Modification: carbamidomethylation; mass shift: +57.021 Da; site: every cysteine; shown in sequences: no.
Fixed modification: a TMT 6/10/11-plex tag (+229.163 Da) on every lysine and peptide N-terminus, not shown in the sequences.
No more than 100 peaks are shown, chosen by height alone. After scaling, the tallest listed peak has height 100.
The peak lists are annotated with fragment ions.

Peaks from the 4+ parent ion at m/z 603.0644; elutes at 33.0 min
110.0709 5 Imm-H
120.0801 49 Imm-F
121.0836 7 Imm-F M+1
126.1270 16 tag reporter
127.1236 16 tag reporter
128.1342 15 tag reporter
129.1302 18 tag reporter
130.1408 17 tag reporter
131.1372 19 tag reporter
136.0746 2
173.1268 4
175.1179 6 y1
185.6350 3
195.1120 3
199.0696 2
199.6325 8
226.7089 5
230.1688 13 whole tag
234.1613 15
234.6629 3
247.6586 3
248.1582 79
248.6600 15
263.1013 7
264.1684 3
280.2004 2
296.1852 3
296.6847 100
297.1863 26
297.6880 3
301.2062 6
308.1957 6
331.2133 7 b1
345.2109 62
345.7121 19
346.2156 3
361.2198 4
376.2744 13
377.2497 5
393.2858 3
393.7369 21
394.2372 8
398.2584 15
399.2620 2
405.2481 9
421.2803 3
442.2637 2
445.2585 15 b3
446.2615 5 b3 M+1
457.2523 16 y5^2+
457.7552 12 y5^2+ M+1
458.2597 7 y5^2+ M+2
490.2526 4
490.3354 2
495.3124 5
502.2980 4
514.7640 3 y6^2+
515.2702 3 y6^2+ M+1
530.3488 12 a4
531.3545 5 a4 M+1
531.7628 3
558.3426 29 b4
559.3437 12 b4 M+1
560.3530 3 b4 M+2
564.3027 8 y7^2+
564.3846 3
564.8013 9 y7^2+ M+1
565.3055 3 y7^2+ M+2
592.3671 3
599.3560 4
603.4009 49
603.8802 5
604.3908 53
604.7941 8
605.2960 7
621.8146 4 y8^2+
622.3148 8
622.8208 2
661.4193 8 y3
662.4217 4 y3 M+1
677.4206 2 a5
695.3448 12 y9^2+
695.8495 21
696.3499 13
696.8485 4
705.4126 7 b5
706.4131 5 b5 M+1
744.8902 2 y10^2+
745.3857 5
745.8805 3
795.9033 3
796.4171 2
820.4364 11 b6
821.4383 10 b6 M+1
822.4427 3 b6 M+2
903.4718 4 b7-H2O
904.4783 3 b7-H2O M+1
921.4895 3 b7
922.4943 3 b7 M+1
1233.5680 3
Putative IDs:
1. TGGLFDTVFDVDHDKER (0.99)
Chemical formula: C101[13C]8H167N25[15N]2O34
Monoisotopic mass: 2408.2378 Da
Backbone bonds with an ion: 13 of 16
Precursor neutral mass: 2408.228 Da
Residues whose order the peaks leave open: H13-D14, K15-E16

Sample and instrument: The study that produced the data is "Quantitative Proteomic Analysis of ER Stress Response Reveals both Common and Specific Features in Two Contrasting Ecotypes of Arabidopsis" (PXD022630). Source organism: Arabidopsis thaliana. The sample: material: whole seedlings. Cleavage enzyme: trypsin. Instrument and fragmentation method: Q Exactive, HCD.